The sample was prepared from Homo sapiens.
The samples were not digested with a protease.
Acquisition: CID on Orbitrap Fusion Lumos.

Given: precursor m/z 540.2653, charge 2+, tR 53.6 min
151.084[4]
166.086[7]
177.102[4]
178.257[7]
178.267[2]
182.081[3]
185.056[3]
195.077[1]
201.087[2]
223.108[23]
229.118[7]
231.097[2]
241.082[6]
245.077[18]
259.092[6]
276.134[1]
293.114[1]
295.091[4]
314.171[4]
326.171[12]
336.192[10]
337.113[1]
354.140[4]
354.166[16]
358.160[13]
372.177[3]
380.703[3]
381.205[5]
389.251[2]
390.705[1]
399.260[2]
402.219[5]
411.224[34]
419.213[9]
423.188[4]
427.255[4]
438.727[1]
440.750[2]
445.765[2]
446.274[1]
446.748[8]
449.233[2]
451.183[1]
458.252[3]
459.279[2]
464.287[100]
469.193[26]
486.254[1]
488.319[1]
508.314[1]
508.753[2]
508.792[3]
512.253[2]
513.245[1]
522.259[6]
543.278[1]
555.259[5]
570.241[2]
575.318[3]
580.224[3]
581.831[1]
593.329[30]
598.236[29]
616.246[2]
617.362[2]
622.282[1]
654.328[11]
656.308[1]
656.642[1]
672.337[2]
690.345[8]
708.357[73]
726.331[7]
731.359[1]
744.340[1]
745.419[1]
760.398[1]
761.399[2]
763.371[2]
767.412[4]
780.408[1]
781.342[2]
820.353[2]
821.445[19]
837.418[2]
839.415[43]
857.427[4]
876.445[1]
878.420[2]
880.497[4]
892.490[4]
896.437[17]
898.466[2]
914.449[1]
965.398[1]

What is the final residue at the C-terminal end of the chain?
Phenylalanine, written F.

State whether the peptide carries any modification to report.
None to report.

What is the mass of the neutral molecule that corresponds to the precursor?
A neutral mass of 1078.516 Da follows from (m/z − 1.00728) × 2.

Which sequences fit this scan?
1. EEIDEKIGF	0.99

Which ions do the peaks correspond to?
166.086 = y1, 223.108 = y2, 336.192 = y3, 464.287 = y4, 593.329 = y5, 708.357 = y6, 821.445 = y7, 411.224 = y7++, 259.092 = b2, 372.177 = b3, 616.246 = b5, 744.340 = b6, 857.427 = b7, 914.449 = b8, 446.274 = y4-H2O, 575.318 = y5-H2O, 690.345 = y6-H2O, 402.219 = y7-H2O++, 241.082 = b2-H2O, 354.166 = b3-H2O, 469.193 = b4-H2O, 598.236 = b5-H2O, 726.331 = b6-H2O, 839.415 = b7-H2O, 896.437 = b8-H2O, 231.097 = a2, 229.118 = int. ID, 245.077 = int. DE, 358.160 = int. EID, 486.254 = int. IDEK